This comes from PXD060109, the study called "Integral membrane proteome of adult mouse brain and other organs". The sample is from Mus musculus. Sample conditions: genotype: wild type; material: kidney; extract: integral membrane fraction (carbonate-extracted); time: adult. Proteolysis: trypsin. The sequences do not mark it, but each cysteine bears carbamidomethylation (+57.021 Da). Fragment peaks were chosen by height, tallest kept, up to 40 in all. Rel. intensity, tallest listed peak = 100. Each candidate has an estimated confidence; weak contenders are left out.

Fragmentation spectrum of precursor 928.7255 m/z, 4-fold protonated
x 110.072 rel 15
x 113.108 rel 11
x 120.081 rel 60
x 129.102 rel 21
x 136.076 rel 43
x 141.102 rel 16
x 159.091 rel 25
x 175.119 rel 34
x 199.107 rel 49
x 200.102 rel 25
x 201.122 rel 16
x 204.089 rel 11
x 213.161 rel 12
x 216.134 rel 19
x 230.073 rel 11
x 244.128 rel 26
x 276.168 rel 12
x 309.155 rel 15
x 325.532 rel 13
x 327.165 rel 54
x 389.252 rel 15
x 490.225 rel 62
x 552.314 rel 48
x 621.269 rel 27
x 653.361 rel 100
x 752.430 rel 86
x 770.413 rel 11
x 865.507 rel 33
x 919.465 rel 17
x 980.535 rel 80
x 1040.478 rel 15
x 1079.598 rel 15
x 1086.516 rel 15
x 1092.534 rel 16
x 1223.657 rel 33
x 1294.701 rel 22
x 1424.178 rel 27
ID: (fo)-VAQYMADVLEDSKDKVQENLLASGVDLVTYITR
ID confidence: 40%
Neutral mass: 3710.873 Da
Peak identities: 175.119 is y1, 276.168 is y2, 389.252 is y3, 552.314 is y4, 653.361 is y5, 752.430 is y6, 865.507 is y7, 980.535 is y8, 1079.598 is y9, 1223.657 is y11, 1294.701 is y12, 199.107 is b2, 327.165 is b3, 490.225 is b4, 621.269 is b5, 1424.178 is b26^2, 309.155 is b3-H2O, 200.102 is int(AQ), 201.122 is int(VT), 213.161 is int(VL), 216.134 is int(SK), 244.128 is int(KD), 136.076 is imm Y